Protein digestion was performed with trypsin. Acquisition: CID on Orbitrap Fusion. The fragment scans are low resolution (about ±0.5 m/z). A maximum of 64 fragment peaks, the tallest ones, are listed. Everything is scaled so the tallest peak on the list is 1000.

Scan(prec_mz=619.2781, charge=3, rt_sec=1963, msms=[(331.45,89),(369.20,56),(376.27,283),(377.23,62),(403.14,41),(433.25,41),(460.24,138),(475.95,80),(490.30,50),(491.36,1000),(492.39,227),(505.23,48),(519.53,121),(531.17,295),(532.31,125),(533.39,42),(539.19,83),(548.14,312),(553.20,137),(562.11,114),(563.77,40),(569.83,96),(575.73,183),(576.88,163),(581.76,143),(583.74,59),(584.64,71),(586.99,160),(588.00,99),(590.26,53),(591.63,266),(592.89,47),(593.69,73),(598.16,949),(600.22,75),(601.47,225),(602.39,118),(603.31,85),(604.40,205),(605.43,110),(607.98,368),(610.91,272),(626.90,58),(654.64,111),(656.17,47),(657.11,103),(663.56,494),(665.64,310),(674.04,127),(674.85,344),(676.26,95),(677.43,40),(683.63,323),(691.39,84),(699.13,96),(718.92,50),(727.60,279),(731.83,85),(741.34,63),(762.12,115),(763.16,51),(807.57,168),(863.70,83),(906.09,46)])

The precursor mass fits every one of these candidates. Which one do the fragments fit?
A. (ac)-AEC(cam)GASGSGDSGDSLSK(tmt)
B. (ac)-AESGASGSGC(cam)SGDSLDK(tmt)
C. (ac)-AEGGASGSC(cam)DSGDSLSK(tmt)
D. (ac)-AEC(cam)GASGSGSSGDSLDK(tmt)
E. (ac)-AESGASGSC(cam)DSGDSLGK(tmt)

The answer is (ac)-AEC(cam)GASGSGSSGDSLDK(tmt), option D.

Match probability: 99%
Peak annotations: y1 at 376.27, y1 iso1 at 377.23, b3 at 403.14, b4 at 460.24, y7^2+ at 475.95, y2 at 491.36, y2 iso1 at 492.39, y8^2+ at 519.53, b5 at 531.17, b5 iso1 at 532.31, y9^2+ at 548.14, a6 at 590.26, y10^2+ at 591.63, b6-H2O at 600.22, y3 at 604.40, b14^2+ at 626.90, y12^2+ at 663.56, b15^2+ at 683.63, y4 at 691.39, y13^2+ at 699.13, y14^2+ at 727.60, b16-H2O^2+ at 731.83, y15^2+ at 807.57